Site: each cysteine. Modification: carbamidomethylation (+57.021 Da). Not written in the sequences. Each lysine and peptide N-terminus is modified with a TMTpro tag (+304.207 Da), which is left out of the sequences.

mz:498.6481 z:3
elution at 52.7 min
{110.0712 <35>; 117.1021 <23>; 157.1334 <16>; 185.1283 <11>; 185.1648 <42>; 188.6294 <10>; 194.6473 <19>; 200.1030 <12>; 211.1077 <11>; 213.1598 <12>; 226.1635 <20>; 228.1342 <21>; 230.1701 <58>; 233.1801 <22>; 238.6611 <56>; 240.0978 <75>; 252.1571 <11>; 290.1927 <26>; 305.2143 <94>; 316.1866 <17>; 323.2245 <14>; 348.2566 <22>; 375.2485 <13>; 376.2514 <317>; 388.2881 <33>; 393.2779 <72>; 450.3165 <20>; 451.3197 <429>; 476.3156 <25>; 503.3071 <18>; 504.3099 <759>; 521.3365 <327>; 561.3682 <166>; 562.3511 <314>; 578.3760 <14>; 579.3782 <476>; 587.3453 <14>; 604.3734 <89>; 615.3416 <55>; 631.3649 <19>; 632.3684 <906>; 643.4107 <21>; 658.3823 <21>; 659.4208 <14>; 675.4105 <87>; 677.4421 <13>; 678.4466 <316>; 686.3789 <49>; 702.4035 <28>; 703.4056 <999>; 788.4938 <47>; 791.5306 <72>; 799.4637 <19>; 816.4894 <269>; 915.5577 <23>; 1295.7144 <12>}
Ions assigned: {"451.32": "y1 +K", "226.16": "y1 2+", "579.38": "y2 +Q", "290.19": "y2 2+", "678.45": "y3 +V", "791.53": "y4 +L", "376.25": "b1 +A", "504.31": "b2 +Q", "632.37": "b3 +Q", "703.41": "b4 +A", "816.49": "b5 +L", "915.56": "b6 +V", "561.37": "y2-H2O", "562.35": "y2-NH3", "615.34": "b3-NH3", "686.38": "b4-NH3", "799.46": "b5-NH3", "348.26": "a1", "476.32": "a2", "604.37": "a3", "675.41": "a4", "788.49": "a5", "157.13": "int AL-CO", "185.13": "int AL", "185.16": "int LV-CO", "200.10": "int QA", "213.16": "int LV", "228.13": "int VQ", "305.21": "intact tag"}
Peptide: AQQALVQK [0.99]
Modified residues: only the fixed ones | Theoretical neutral mass: 1492.9223 Da | Share of listed intensity explained: 85% | Bond coverage: 7 of 7 | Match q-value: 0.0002 | Species: Rattus norvegicus | Measured neutral mass: 1492.922 Da | Order taken from the database: none

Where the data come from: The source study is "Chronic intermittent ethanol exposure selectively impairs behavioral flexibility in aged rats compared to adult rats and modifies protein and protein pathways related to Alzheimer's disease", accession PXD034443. Biological source: Rattus norvegicus. Conditions of this sample: material: hippocampus; time: young adult (8 weeks old at start); tmt mix: ethanol gavage and water gavage rats; fraction: 8. Digestion: trypsin. The mass spectrometer was Q Exactive HF.